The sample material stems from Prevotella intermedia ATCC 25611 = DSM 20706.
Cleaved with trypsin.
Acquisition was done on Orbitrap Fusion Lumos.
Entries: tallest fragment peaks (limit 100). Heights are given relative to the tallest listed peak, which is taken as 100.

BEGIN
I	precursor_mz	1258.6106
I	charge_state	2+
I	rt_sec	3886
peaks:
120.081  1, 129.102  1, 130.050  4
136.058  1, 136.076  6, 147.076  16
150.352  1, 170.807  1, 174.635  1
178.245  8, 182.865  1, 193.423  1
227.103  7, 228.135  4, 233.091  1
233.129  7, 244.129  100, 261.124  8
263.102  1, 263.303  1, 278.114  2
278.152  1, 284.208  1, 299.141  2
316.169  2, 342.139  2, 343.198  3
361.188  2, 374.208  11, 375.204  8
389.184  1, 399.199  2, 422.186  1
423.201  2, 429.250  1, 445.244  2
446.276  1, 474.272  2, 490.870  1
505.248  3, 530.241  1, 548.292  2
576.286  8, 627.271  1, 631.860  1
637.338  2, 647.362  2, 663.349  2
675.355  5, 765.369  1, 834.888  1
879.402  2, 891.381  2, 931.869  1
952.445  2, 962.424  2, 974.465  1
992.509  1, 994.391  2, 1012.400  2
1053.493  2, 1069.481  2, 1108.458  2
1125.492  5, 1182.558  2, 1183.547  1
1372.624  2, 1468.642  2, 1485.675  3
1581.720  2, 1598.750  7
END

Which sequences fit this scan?
LNFVYADETFNGNIPYLMAVPQ
P(correct): 0.99

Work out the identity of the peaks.
y(2)	244.129
y(1)	147.076
internal IPY	374.208
internal PY	261.124
b(3)	375.204
internal PYLMA	576.286
internal PY-CO	233.129
y(2)-NH3	227.103
b(14)	1598.750
immonium Y	136.076
internal PYLMAV	675.355
b(2)	228.135
y(1)-NH3	130.050
b(13)	1485.675
internal PYLM	505.248
y(3)	343.198
b(4)	474.272
b(14)-NH3	1581.720
b(5)	637.338
b(13)-NH3	1468.642
b(8)	952.445
internal LMA	316.169
b(10)-H2O	1182.558
b(9)	1053.493
internal NFV	361.188
internal NGNI	399.199
a(4)	446.276
immonium F	120.081